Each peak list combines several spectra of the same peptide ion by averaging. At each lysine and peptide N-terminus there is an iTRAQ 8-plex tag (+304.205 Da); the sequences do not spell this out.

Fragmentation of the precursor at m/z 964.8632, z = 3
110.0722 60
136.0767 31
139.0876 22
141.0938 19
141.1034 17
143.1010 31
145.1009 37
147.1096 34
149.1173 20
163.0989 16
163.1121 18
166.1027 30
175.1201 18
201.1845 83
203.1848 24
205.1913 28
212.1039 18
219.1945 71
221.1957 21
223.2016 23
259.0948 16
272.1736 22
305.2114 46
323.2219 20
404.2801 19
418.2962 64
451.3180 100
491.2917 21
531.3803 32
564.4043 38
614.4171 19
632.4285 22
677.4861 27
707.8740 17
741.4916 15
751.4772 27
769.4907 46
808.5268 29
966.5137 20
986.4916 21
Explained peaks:
451.32  y1
418.30  b1
110.07  immonium H
305.21  whole tag
769.49  b4
564.40  y2
531.38  b2
808.53  y4
677.49  y3
751.48  b4-H2O
632.43  b3
986.49  b15 2+
614.42  b3-H2O
741.49  a4
Putative peptide: IITHPNFN(deam)GNTLDNDIMLIK
Chance of being right: 45%
Next best: IITHPN(deam)FNGNTLDNDIMLIK - 30%; IITHPNFNGN(deam)TLDNDIMLIK - 5%; something unlisted - 20%
Positional isomers that this scan does not fully resolve.

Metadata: Species sampled: Escherichia coli. Peptide fragmentation: HCD.